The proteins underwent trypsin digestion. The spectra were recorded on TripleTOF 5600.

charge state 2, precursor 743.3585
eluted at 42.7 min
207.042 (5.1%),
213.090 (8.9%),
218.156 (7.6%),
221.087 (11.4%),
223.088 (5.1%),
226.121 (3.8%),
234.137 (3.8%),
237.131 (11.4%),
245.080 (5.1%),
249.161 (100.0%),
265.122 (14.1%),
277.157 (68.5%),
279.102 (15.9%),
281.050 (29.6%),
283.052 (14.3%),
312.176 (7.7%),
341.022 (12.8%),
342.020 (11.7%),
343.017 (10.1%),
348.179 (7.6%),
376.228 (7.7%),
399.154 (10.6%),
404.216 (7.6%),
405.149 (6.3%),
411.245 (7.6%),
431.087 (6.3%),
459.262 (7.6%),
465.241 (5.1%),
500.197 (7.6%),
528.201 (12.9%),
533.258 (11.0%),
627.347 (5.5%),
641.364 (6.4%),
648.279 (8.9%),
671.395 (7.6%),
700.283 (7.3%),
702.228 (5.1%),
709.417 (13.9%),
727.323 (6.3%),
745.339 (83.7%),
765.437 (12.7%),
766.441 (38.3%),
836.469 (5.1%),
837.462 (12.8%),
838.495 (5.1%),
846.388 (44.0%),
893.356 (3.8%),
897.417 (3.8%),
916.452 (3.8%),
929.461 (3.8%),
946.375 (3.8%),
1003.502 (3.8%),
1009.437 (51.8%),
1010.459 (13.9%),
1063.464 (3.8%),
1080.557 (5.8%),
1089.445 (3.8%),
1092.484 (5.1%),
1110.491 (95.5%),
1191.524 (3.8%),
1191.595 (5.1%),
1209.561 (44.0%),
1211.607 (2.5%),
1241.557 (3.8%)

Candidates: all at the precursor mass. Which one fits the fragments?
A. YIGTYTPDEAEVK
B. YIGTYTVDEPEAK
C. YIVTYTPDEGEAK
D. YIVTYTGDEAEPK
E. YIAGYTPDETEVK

Answer C: YIVTYTPDEGEAK. Matches (b and y ions) = 2 for A, 2 for B, 10 for C, 7 for D and 3 for E.

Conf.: 99%
Fragment matches:
int PD 213.090
a2 249.161
b2 277.157
b3 376.228
int PDEG 399.154
y4 404.216
b4-H2O 459.262
y5 533.258
y6 648.279
y7-H2O 727.323
y7 745.339
y8 846.388
y9 1009.437
y10-H2O 1092.484
y10 1110.491
y11 1209.561